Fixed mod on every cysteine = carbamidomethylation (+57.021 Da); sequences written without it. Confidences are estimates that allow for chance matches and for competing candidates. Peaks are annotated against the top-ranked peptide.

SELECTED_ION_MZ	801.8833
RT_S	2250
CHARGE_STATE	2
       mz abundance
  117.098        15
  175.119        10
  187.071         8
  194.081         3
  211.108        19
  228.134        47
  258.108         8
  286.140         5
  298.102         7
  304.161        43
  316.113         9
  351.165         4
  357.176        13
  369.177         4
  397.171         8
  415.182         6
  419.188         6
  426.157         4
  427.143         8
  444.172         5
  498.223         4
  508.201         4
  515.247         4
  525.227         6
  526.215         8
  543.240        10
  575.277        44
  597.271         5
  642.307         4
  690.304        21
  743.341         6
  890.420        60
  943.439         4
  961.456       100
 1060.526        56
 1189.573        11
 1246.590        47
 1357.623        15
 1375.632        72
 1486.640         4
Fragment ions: y1 +R 175.119, y2 +E 304.161, y3 +D 419.188, y5 +GV 575.277, y6 +D 690.304, y8 +SL 890.420, y9 +A 961.456, y10 +V 1060.526, y11 +E 1189.573, y12 +G 1246.590, y13 +E 1375.632, b2 +VQ 228.134, b3 +E 357.176, b5 +GE 543.240, b6 +V 642.307, y9-18 943.439, y13-18 1357.623, y14-18(2+) 743.341, b2-17 211.108, b4-17 397.171, b5-18 525.227, b5-17 526.215, a5 515.247, EG internal 187.071, QE internal 258.108, GEV internal 286.140, EGE-18 internal 298.102, EGE internal 316.113, EGEV internal 415.182, QEGE internal 444.172
Putative IDs:
* VQEGEVASLDGVDER, probability 0.99
Modifications: none
Chemical formula: C65H107N19O28
Precursor mass error: -0.8 ppm
Neutral mass: 1601.752 Da
Order not fixed by the main ion series: V1-Q2, S8-L9, G11-V12

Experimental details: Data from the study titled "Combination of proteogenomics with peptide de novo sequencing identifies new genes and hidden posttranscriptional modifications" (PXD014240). Organism(s): Sordaria macrospora. The sample: strain: R19027 (wild type); genotype: wild type; genome: PRJNA391581; material: mycelium; time: 7 days; medium: BMM liquid medium; method: trypsin digestion, pH 8. Peptides were produced with trypsin as the protease.